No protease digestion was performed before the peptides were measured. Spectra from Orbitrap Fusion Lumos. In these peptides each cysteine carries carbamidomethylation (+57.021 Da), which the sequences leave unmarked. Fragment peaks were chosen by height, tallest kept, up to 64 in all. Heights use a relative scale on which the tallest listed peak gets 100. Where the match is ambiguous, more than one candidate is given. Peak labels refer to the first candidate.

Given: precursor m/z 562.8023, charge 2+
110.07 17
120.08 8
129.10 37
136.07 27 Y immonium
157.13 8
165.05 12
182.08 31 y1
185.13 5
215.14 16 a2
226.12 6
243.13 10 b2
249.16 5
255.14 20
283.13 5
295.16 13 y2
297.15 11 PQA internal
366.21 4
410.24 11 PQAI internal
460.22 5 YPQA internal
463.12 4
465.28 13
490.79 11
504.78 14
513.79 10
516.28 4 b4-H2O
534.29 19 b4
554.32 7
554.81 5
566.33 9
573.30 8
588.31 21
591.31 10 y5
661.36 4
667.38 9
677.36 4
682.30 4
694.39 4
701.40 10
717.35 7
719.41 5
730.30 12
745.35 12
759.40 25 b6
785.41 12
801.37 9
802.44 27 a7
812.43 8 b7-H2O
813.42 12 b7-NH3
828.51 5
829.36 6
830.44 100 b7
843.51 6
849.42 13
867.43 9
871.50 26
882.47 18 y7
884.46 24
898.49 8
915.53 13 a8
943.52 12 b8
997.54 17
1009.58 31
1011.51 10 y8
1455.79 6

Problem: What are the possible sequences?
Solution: LEKYPQAIY (99%)

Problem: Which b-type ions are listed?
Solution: b2, b4, b6, b7 and b8.

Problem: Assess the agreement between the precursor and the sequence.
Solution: Since the calculated m/z is 562.8030, the error works out to -1.2 ppm.